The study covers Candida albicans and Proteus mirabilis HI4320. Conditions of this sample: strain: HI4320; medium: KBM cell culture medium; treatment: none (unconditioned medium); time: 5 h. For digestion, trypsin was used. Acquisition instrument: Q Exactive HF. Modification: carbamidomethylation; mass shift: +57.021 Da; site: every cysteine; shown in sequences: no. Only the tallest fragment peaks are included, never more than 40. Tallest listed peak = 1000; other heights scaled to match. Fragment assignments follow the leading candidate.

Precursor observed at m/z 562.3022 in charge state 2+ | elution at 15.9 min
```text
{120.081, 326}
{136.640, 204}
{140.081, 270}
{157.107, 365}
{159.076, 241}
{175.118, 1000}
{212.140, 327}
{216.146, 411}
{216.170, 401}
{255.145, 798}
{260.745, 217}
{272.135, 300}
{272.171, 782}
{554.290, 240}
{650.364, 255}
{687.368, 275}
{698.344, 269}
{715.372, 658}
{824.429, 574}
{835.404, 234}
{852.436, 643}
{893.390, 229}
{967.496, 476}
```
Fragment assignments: 175.118 -> y1, 272.171 -> y2, 650.364 -> y5, 967.496 -> y8, 272.135 -> b2, 715.372 -> b6, 852.436 -> b7, 157.107 -> y1-H2O, 255.145 -> y2-NH3, 698.344 -> b6-NH3, 835.404 -> b7-NH3
Proposed peptide: RDTTLQHPR 0.99
Chemical formula: C46H78N18O15 | Calculated mass: 1122.5894 Da | Mass error: +0.4 ppm | Share of listed intensity explained: 61% | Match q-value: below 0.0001 | From protein: Formate dehydrogenase-O, major subunit (fdoG, B4F0S4) | Measured neutral mass: 1122.590 Da